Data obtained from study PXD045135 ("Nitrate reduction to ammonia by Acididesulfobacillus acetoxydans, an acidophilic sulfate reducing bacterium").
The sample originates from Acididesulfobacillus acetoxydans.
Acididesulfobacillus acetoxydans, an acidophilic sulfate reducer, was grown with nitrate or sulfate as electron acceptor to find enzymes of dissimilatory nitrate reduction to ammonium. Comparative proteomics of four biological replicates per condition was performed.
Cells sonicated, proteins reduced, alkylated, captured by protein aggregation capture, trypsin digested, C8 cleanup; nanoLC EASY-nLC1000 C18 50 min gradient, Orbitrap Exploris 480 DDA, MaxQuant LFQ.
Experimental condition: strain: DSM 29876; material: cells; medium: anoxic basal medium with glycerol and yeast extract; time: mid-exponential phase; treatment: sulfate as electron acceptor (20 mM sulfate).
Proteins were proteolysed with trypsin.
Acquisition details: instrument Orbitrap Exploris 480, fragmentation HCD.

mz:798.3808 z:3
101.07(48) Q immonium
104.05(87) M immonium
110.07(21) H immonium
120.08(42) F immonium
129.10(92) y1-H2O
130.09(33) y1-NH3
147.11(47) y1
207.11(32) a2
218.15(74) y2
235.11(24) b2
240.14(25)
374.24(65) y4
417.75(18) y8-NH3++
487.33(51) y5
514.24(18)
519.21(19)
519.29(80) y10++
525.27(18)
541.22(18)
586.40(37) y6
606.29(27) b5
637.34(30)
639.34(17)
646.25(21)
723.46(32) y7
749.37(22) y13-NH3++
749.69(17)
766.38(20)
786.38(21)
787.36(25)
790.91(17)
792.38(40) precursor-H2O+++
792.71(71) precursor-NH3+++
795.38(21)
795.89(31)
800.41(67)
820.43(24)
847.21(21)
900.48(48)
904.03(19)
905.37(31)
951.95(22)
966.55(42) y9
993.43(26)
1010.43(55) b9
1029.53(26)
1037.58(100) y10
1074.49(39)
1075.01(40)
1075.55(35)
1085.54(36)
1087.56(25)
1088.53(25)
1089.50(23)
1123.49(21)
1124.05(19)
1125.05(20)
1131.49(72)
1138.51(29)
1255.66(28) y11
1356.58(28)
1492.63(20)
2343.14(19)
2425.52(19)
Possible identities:
1. FSEKNESGMQW[+31.9898]ADQHVIGVAK, probability 0.90
Molecular formula: C103H157N29O35S
Theoretical neutral mass: 2392.1118 Da
Precursor error: +3.7 ppm
Intensity explained: 52%
Order not fixed by the main ion series: F1-S2, E3-N5, E6-M9, D13-Q14, G18-V19